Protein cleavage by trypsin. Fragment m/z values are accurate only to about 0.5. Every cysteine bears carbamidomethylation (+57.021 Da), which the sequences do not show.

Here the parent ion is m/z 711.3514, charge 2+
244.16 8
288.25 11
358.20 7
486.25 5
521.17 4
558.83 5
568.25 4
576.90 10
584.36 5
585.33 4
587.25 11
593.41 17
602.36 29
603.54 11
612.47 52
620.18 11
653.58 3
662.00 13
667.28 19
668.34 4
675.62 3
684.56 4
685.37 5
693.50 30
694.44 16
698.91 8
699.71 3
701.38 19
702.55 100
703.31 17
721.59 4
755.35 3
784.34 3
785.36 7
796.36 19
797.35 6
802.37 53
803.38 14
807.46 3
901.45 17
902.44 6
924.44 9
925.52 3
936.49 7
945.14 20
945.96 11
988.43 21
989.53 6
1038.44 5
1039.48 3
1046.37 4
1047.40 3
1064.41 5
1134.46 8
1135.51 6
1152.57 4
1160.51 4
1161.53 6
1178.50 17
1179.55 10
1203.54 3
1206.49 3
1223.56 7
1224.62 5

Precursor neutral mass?
It comes to 1420.688 Da, via (m/z − 1.00728) × 2.

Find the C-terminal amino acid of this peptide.
K, lysine.

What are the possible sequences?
{"AFSQSVTNTQNPK": 0.99}

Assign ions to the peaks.
y2 244.16; y3 358.20; y4 486.25; b5 521.17; y10++ 558.83; y5 587.25; y11-H2O++ 593.41; y11++ or b6-H2O 602.36; b6 620.18; y6 701.38; p-H2O++ 702.55; y7-H2O 784.34; y7-NH3 785.36; y7 802.37; y7 iso1 803.38; a8 807.46; y8 901.45; y8 iso1 902.44; b9 936.49; y9 988.43; y9 iso1 989.53; b10-H2O 1046.37; b10 1064.41; b11-H2O 1160.51; b11-NH3 1161.53; b11 1178.50; b11 iso1 1179.55; y11 1203.54

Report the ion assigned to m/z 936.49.
What appears at m/z 936.49 is b9, namely the first 9 residues (AFSQSVTNT), charge 1+.